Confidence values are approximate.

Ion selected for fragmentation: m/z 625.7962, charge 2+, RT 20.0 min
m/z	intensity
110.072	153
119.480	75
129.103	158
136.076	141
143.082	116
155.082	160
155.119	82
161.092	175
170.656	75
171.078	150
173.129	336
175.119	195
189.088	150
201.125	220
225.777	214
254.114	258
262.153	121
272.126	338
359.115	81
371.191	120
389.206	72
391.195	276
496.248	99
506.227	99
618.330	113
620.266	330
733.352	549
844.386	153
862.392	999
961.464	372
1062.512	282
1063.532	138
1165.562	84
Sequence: TSTVEINDESR 99%
Molecular formula: C49H83N15O23
Precursor mass error: -0.6 ppm
Share of listed intensity explained: 72%
Cleavages seen: 9 of 10
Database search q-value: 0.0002
Stretches of unproven order: T1-S2
Marked peaks:
  862.392 y_7
  733.352 y_6
  961.464 y_8
  272.126 b_3-H2O
  173.129 int TV-CO
  620.266 y_5
  1062.512 y_9
  391.195 y_3
  201.125 int TV
  175.119 y_1
  161.092 a_2
  844.386 y_7-H2O
  189.088 b_2
  171.078 b_2-H2O
  262.153 y_2
  371.191 b_4-H2O
  506.227 y_4
  389.206 b_4

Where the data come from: Origin (species): Triticum aestivum. Sample details: material: protoplasts; genotype: transient expression of TaSGT1-GFP; treatment: bait TaSGT1-GFP; time: 16 h after transfection; extract: immunoprecipitation eluate. Digestion enzyme: trypsin. Precursor fragmentation: HCD.